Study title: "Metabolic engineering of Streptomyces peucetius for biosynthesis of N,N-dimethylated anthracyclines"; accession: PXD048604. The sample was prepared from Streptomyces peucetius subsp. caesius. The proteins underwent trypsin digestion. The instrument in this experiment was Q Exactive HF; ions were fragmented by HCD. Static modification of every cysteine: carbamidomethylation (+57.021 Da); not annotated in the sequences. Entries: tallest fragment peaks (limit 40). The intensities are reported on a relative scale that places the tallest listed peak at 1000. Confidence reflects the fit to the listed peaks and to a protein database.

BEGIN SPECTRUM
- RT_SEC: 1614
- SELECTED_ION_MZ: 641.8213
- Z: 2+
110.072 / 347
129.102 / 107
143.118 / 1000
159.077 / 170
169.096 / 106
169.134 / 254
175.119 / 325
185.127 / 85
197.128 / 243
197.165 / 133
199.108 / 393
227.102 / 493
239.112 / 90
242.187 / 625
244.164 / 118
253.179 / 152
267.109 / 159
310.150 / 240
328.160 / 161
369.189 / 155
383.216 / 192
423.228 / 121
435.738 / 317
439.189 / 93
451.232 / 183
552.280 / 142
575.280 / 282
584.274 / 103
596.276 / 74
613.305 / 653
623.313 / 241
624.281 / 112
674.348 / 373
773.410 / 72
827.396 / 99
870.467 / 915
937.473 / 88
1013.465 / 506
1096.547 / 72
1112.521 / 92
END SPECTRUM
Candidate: GEPEPVVSTPDR (prob. 99%)
Modifications: none
Precursor error: +6.2 ppm
Matched intensity: 32%
Backbone bonds with an ion: 6 of 11
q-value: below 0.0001
Measured neutral mass: 1281.628 Da
Order taken from the database: E2-E4, S8-D11
Identified fragments: a2 (159.077), y1 (175.119), y3-H2O (369.189), y8++ (435.738), y5 (575.280), y11++ (613.305), y6 (674.348), y7 (773.410), y8 (870.467)